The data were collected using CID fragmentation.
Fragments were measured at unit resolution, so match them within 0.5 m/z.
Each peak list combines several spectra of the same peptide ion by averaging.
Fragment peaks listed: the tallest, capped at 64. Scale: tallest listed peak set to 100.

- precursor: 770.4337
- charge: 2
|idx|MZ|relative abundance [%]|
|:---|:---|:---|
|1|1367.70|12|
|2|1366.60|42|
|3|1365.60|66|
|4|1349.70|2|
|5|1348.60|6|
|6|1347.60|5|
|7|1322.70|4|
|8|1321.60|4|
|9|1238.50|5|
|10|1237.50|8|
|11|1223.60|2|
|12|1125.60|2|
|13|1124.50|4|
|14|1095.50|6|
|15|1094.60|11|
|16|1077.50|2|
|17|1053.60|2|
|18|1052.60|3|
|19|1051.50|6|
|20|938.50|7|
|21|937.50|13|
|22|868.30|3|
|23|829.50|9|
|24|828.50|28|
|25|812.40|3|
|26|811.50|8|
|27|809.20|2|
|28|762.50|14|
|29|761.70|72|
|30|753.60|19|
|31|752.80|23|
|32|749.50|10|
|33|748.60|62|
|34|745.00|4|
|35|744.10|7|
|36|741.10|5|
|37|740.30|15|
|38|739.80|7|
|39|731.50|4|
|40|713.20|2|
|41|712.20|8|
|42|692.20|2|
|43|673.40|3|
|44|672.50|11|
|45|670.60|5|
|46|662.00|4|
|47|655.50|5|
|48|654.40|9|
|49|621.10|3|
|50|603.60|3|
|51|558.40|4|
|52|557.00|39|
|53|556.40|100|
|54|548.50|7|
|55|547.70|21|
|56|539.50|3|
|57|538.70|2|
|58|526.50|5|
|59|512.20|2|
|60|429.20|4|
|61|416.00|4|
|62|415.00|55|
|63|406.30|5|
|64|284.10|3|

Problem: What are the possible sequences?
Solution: TVVEPADRNAAIKR
Chance of being right: 99%
Alternative assignments: none in contention

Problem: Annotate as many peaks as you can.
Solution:
556.40,y10²⁺
761.70,p-H2O²⁺
1365.60,b13
415.00,y7²⁺
1366.60,b13 isotope
828.50,y7
547.70,y10-H2O²⁺ or y10-NH3²⁺
829.50,y7 isotope
654.40,y6-H2O
1237.50,b12
712.20,b7
1348.60,b13-NH3
1347.60,b13-H2O
1238.50,b12 isotope
1124.50,b11
1321.60,y12-H2O
429.20,b4
868.30,b8
1223.60,y11-NH3
1349.70,b13-NH3 isotope
713.20,b7 isotope
1125.60,b11 isotope

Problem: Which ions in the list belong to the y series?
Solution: y7 and y10.

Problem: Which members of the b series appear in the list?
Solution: b4, b7, b8, b11, b12 and b13.

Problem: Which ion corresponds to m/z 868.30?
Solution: m/z 868.30 is due to b8, that is, the first 8 residues (TVVEPADR), charge 1+.